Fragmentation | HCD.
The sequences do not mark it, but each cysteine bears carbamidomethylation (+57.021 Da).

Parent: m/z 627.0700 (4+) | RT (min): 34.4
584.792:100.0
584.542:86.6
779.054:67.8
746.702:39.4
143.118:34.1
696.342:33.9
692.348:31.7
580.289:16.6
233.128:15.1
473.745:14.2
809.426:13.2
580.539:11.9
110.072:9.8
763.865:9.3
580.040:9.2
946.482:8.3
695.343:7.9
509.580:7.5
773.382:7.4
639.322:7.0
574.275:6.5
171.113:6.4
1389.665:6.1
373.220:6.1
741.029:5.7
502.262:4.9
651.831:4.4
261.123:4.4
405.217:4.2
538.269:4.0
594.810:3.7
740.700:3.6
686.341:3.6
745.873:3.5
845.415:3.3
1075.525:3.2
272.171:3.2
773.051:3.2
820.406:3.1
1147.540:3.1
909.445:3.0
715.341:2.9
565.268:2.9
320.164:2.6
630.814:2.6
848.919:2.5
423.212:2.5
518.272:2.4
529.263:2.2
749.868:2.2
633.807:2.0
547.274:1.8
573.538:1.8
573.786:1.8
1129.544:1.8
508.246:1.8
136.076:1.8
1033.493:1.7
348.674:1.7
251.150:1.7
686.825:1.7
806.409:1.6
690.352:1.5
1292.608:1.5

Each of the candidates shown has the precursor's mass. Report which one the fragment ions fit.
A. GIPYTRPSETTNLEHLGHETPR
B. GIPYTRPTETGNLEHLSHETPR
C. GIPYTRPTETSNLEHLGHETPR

Answer: C, GIPYTRPTETSNLEHLGHETPR. Count of matched b and y ions: 22 for A, 14 for B and 24 for C.

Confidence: 99%
Peak labels: 110.072 [immonium H] | 136.076 [immonium Y] | 143.118 [a2] | 171.113 [b2] | 233.128 [internal PY-CO] | 251.150 [internal HL] | 261.123 [internal PY] | 272.171 [y2] | 320.164 [y5 2+] | 348.674 [y6 2+] | 373.220 [y3] | 405.217 [y7 2+] | 473.745 [y8 2+] | 502.262 [y4] | 518.272 [internal PYTR] | 529.263 [y9-H2O 2+] | 538.269 [y9 2+] | 574.275 [y15 3+] | 584.542 [y20 4+] | 584.792 [y20 4+ 13C] | 594.810 [y10 2+] | 639.322 [y5] | 651.831 [y11 2+] | 686.341 [y12-H2O 2+] | 692.348 [y18 3+] | 695.343 [y12 2+] | 696.342 [y6] | 745.873 [y13 2+] | 746.702 [y19 3+] | 779.054 [y20 3+] | 809.426 [y7] | 848.919 [b15 2+] | 909.445 [y16 2+] | 946.482 [y8] | 1075.525 [y9]